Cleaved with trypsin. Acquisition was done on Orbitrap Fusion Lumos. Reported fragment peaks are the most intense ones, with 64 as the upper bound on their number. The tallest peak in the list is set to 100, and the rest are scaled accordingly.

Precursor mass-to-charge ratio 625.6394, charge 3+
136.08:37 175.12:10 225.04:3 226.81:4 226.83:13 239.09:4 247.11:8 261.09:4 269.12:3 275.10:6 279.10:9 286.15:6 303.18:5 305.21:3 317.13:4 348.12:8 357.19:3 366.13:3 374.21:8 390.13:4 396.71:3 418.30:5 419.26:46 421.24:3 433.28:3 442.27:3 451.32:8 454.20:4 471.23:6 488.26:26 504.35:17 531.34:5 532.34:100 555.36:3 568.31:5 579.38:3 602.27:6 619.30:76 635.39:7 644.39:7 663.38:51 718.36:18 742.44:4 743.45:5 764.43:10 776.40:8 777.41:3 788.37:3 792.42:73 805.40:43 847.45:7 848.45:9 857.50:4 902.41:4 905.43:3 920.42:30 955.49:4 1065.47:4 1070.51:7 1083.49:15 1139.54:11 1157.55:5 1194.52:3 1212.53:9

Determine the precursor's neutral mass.
Mass (neutral) 1873.896 Da, computed as (m/z − 1.00728) × 3.

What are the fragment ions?
y1 +R = 175.12 | y2 +Q = 303.18 | y3 +A = 374.21 | y4 +N = 488.26 | y5 +M = 619.30 | y6 +V = 718.36 | y7 +S = 805.40 | y8 +D = 920.42 | y9 +Y = 1083.49 | y10 +E = 1212.53 | b1 +[TMTpro]-N = 419.26 | b2 +L = 532.34 | b3 +M = 663.38 | b4 +E = 792.42 | b5 +Y = 955.49 | b6 +D = 1070.51 | b7 +S = 1157.55 | y2-NH3 = 286.15 | y3-NH3 = 357.19 | y4-NH3 = 471.23 | y5-NH3 = 602.27 | y7-NH3 = 788.37 | y8-H2O = 902.41 | y9-H2O = 1065.47 | y10-H2O = 1194.52 | b7-H2O = 1139.54 | a2 = 504.35 | a3 = 635.39 | a4 = 764.43 | internal-ME = 261.09 | internal-YD = 279.10 | internal-MNA = 317.13 | internal-YDS-H2O = 348.12 | internal-YDS = 366.13 | imm Y = 136.08 | intact tag = 305.21

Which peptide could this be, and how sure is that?
1) [TMTpro]-NLMEYDSVMNAQR (0.99)

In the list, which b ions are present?
b1, b2, b3, b4, b5, b6 and b7.

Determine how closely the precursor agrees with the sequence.
The calculated m/z comes out at 625.6402, for an error of -1.2 ppm.

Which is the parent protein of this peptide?
Protein translocase subunit SecA (secA, Q6MR29), residues 631 to 643.

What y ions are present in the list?
y1, y2, y3, y4, y5, y6, y7, y8, y9 and y10.